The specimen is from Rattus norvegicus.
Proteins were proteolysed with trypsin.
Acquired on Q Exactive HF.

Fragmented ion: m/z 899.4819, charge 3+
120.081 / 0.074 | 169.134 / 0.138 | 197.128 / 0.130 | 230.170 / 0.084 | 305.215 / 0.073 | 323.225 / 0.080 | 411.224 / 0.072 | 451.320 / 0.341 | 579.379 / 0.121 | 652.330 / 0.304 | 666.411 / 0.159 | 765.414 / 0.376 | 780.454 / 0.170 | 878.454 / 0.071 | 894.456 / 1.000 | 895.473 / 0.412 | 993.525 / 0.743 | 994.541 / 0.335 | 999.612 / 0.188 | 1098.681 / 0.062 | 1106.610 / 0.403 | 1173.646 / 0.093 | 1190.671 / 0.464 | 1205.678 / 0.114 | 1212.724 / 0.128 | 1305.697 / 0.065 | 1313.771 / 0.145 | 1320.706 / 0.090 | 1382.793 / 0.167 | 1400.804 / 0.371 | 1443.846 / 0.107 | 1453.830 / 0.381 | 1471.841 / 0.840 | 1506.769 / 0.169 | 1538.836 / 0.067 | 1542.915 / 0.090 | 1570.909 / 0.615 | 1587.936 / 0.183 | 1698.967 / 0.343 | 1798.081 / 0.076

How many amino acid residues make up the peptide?
19 residues.

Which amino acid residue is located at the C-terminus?
Lysine [K].

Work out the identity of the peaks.
y1 +K(tmtpro) = 451.320, y2 +Q = 579.379, y3 +S = 666.411, y4 +N = 780.454, y5 +D = 895.473, y6 +V = 994.541, y8 +PV = 1190.671, y9 +D = 1305.697, b3 +(tmtpro)-SME = 652.330, b4 +I = 765.414, b5 +E = 894.456, b6 +V = 993.525, b7 +L = 1106.610, b8 +V = 1205.678, b9 +D = 1320.706, b11 +AD = 1506.769, y5-17 = 878.454, y8-17 = 1173.646, int(PV-28) = 169.134, int(PV) = 197.128, int(DPVV) = 411.224, intact tag = 305.215

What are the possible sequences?
(tmtpro)-SMEIEVLVDADPVVDNSQK(tmtpro)
Est. probability: 0.99